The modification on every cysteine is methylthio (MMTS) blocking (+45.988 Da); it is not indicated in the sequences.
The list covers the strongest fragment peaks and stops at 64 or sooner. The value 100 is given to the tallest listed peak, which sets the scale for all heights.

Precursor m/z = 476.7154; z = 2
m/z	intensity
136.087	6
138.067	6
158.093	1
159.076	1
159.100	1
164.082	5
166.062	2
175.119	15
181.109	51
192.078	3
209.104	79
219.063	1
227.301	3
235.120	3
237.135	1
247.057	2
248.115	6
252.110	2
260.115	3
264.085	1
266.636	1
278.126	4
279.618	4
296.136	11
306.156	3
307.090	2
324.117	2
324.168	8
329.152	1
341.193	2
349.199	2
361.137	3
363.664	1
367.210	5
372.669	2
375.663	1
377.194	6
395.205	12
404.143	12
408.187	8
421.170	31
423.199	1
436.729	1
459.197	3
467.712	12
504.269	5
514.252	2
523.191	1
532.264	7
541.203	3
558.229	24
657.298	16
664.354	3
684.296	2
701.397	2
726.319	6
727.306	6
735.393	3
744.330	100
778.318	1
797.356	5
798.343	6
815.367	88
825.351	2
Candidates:
1. HASVHPCR [99%]
Mods: only the fixed ones | Elemental formula: C38H61N15O10S2 | Precursor error: -0.5 ppm | Matched intensity: 90% | Backbone bonds with an ion: 7 of 7 | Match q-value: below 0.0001 | Observed mass: 951.416 Da | Residues whose order the peaks leave open: none
Peak annotations:
m/z 158.093: y(1)-NH3+
m/z 159.076: int(AS)
m/z 175.119: y(1)+
m/z 181.109: a(2)+
m/z 209.104: b(2)+
m/z 219.063: int(PC-CO)
m/z 235.120: int(HP)
m/z 237.135: int(VH)
m/z 247.057: int(PC)
m/z 266.636: b(5)++
m/z 278.126: b(3)-H2O+
m/z 279.618: y(4)++
m/z 296.136: b(3)+
m/z 306.156: b(6)-H2O++
m/z 307.090: y(2)-NH3+
m/z 324.117: y(2)+
m/z 324.168: int(SVH)
m/z 329.152: y(5)++
m/z 363.664: y(6)-H2O++
m/z 367.210: a(4)+
m/z 372.669: y(6)++
m/z 377.194: b(4)-H2O+
m/z 395.205: b(4)+
m/z 404.143: y(3)-NH3+
m/z 408.187: y(7)++
m/z 421.170: y(3)+
m/z 467.712: precursor-H2O++
m/z 504.269: a(5)+
m/z 514.252: b(5)-H2O+
m/z 532.264: b(5)+
m/z 541.203: y(4)-NH3+
m/z 558.229: y(4)+
m/z 657.298: y(5)+
m/z 726.319: y(6)-H2O+
m/z 727.306: y(6)-NH3+
m/z 744.330: y(6)+
m/z 778.318: b(7)+
m/z 797.356: y(7)-H2O+
m/z 798.343: y(7)-NH3+
m/z 815.367: y(7)+

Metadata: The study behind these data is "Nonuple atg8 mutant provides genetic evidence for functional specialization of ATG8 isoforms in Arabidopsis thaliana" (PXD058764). The biological material was derived from Arabidopsis thaliana. The protease here was trypsin. Instrument used: Orbitrap Exploris 480. Fragmentation used: HCD.